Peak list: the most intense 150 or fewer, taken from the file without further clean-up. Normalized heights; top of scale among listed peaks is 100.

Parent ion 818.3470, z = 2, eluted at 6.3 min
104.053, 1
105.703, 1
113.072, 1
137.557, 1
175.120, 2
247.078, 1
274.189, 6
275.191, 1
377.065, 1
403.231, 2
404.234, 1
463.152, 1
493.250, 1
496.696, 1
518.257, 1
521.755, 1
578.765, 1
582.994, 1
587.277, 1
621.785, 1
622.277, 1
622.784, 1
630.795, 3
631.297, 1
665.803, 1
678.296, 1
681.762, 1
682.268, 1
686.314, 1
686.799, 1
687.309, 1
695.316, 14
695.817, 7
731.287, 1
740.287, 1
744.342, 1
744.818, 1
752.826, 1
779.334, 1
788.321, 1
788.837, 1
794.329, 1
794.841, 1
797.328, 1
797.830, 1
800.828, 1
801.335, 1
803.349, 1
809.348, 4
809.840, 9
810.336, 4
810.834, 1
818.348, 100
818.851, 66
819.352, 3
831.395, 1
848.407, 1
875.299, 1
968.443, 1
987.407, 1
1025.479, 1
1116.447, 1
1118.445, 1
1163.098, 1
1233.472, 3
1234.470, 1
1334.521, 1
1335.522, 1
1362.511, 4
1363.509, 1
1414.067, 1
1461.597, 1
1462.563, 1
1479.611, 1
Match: MDESMGHSSRDEVR
Assignment confidence: 99%
Mods: none
Molecular formula: C62H102N22O26S2
Precursor error: +1.1 ppm
Intensity explained: 95%
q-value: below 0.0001
Source protein: DUF4264 domain-containing protein (DEACI_1937, A0A8S0VWV7)
Location: 1-14
Organism: Acididesulfobacillus acetoxydans
Fragment ions: 818.348: prec^2+, 818.851: prec^2+ isotope, 695.316: y12^2+, 809.840: prec-17^2+, 695.817: y12^2+ isotope, 274.189: y2, 810.336: prec-17^2+ isotope, 809.348: prec-18^2+, 1362.511: b12, 1233.472: b11, 630.795: y11^2+, 819.352: prec^2+ 2nd isotope, 403.231: y3, 175.120: y1, 631.297: y11^2+ isotope, 1363.509: b12 isotope, 1234.470: b11 isotope, 686.799: y12-17^2+, 1461.597: b13, 686.314: y12-18^2+, 1025.479: y9-17, 831.395: y7-17, 587.277: y10^2+, 1334.521: a12, 518.257: y4, 810.834: prec-17^2+ 2nd isotope, 875.299: b8, 1335.522: a12 isotope, 622.277: y11-17^2+, 752.826: y13^2+, 578.765: y10-17^2+, 521.755: y9^2+, 681.762: b12^2+, 1118.445: b10, 275.191: y2 isotope, 621.785: y11-18^2+, 493.250: y8^2+, 848.407: y7, 622.784: y11-17^2+ isotope, 404.234: y3 isotope, 731.287: b13^2+, 104.053: immonium M, 463.152: b4, 247.078: b2, 968.443: y8-17, 682.268: b12^2+ isotope

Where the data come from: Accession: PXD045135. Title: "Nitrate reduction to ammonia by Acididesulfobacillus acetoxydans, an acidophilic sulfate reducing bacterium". Sample: Acididesulfobacillus acetoxydans. Recorded for this sample: strain: DSM 29876; material: cells; medium: anoxic basal medium with glycerol and yeast extract; time: mid-exponential phase; treatment: nitrate as electron acceptor (20 mM nitrate). Protein cleavage by trypsin. Setup: Orbitrap Exploris 480, HCD.